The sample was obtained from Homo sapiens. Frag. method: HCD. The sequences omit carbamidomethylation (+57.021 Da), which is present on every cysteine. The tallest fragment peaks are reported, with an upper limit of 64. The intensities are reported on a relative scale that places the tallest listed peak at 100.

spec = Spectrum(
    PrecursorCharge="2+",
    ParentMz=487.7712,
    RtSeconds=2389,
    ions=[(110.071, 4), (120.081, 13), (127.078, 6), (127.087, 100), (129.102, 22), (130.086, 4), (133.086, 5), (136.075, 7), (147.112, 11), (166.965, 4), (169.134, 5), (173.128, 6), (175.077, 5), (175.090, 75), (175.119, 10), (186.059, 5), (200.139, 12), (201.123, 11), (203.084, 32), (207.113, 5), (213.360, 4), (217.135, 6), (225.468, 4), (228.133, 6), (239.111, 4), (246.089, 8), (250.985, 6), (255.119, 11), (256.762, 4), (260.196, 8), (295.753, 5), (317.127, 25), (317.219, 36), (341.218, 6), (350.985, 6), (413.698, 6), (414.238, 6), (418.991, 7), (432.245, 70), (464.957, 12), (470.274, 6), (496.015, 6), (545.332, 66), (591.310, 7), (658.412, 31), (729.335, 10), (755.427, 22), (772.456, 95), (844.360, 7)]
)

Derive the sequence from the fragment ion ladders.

The precursor ion (m/z 487.7712, charge 2+) has a neutral mass of 973.528 Da.

y ladder (C-terminus first), start = water + proton (19.018):
y1 147.112: +128.094 = K
y2 260.196: +113.084 = L/I
y3 317.219: +57.023 = G
y4 432.245: +115.026 = maybe D
y5 545.332: +113.087 = L/I
y6 658.412: +113.080 = L/I
y7 772.456: +114.044 = N
MH+ - last y ion: 202.08 = a mass that would fit A + M, or T + T

The b-ion series, read from the N-terminus, with a start of 1.007 (one proton):
b2 203.084: +202.077 = a mass that would fit A + M, or D + S, or T + T
b3 317.127: +114.043 = N

These singly charged ions give only part of the sequence: <202.077>NLL<115.026>GLK. Read L as L or I.

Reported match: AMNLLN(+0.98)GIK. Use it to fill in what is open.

202.077 Da is AM, whose residues add up to 202.078.
115.026 Da is N(+0.98), whose residues add up to 115.027.
Calculated mass 973.527 Da; observed 973.528 Da.

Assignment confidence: 0.99
Matched peaks:
772.46: y7
175.09: a2
432.25: y4
545.33: y5
317.22: y3
203.08: b2
658.41: y6
317.13: b3
755.43: y7-NH3
129.10: y1-H2O
200.14: NL-CO internal
147.11: y1
260.20: y2
246.09: MN internal
341.22: NLL internal
228.13: NL internal
130.09: y1-NH3